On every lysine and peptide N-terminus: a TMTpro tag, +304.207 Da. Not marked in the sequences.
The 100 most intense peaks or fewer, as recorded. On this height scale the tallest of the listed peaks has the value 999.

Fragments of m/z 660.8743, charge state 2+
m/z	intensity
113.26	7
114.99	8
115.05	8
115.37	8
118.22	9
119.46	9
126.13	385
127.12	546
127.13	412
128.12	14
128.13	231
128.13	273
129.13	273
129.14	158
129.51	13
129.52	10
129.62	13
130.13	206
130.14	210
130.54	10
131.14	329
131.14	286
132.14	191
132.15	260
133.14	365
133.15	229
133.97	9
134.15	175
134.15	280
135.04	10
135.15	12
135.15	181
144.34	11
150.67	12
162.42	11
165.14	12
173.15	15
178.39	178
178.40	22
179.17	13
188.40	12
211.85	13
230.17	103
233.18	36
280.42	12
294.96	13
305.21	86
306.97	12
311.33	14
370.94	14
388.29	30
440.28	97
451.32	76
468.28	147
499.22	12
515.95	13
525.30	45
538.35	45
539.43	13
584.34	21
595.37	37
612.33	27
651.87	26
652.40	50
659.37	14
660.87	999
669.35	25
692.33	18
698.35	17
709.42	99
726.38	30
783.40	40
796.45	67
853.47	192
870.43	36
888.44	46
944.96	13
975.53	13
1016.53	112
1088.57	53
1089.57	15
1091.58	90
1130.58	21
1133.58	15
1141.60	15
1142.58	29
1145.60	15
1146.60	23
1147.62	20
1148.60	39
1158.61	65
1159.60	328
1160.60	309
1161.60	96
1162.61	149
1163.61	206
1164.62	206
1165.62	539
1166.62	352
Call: YGSGGGSK
Confidence: 0.99
Formula: C45[13C]14H95N11[15N]4O18
Calculated monoisotopic mass: 1319.7331 Da
Mass error: +0.7 ppm
Explained intensity: 67%
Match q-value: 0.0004
Species: Homo sapiens
Neutral mass: 1319.734 Da
Order taken from the database: none
Ions assigned: 451.32 -> y_1, 538.35 -> y_2, 595.37 -> y_3, 652.40 -> y_4, 709.42 -> y_5, 796.45 -> y_6, 853.47 -> y_7, 468.28 -> b_1, 525.30 -> b_2, 612.33 -> b_3, 669.35 -> b_4, 726.38 -> b_5, 783.40 -> b_6, 870.43 -> b_7, 440.28 -> a_1, 584.34 -> a_3, 651.87 -> precursor-18^2, 660.87 -> precursor^2, 305.21 -> intact tag, 126.13 -> tag reporter, 127.12 -> tag reporter, 127.13 -> tag reporter, 128.12 -> tag reporter, 128.13 -> tag reporter, 128.13 -> tag reporter, 129.13 -> tag reporter, 129.14 -> tag reporter, 130.13 -> tag reporter, 130.14 -> tag reporter, 131.14 -> tag reporter, 131.14 -> tag reporter, 132.14 -> tag reporter, 132.15 -> tag reporter, 133.14 -> tag reporter, 133.15 -> tag reporter, 134.15 -> tag reporter, 134.15 -> tag reporter, 135.15 -> tag reporter, 135.15 -> tag reporter

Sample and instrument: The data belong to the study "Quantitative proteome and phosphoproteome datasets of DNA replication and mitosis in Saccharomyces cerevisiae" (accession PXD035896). The sample originates from Saccharomyces cerevisiae. Sample conditions: strain: W303; material: cells; genotype: wild type; medium: YEPD (yeast extract, peptone, glucose); method: TMT isobaric labelling. For digestion, trypsin was used. Note that fragmentation was by HCD.